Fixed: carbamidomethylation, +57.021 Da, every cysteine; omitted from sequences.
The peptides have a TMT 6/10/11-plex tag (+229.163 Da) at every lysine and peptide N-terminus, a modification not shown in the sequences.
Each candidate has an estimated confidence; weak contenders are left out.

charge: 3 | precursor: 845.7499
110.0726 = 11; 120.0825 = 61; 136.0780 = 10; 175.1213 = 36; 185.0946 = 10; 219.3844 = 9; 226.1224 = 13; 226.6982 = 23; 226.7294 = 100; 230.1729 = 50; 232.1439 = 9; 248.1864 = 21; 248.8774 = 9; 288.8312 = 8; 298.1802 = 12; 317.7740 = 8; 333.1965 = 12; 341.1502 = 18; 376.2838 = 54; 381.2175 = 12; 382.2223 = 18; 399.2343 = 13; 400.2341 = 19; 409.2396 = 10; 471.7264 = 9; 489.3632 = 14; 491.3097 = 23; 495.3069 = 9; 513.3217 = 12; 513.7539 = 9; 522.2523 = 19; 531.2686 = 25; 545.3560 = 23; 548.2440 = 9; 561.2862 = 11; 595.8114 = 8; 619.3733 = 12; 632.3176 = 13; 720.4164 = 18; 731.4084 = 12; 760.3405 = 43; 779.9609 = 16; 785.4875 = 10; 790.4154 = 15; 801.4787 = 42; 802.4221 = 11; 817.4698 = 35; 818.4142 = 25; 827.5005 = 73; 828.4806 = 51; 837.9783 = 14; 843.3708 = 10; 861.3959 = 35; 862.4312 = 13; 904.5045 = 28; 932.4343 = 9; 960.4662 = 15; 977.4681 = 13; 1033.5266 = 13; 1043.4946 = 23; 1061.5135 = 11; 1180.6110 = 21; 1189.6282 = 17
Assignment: ADDGGDTVTFM[Oxidation]FESPTQDK, very high
Theoretical neutral mass: 2534.1888 Da | Precursor mass error: +15.4 ppm | Share of listed intensity explained: 38% | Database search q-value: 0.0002 | Source protein: Proliferating cellular nuclear antigen 1 (PCNA, Q9M7Q7) | Location: 92-110 | Organism: Arabidopsis thaliana | Neutral mass: 2534.228 Da
Peak assignments: 376.2838 y(1) | 491.3097 y(2) | 619.3733 y(3) | 720.4164 y(4) | 817.4698 y(5) | 409.2396 y(5) 2+ | 904.5045 y(6) | 1033.5266 y(7) | 1180.6110 y(8) | 531.2686 b(3) | 760.3405 b(6) | 861.3959 b(7) | 960.4662 b(8) | 1061.5135 b(9) | 400.2341 y(5)-H2O 2+ | 843.3708 b(7)-H2O | 1043.4946 b(9)-H2O | 120.0825 imm(F) | 230.1729 cleaved tag

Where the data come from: Sample organism: Arabidopsis thaliana. Sample conditions: material: whole seedlings. The proteins had been digested by trypsin. For these measurements the instrument was Q Exactive and fragmentation was done by HCD.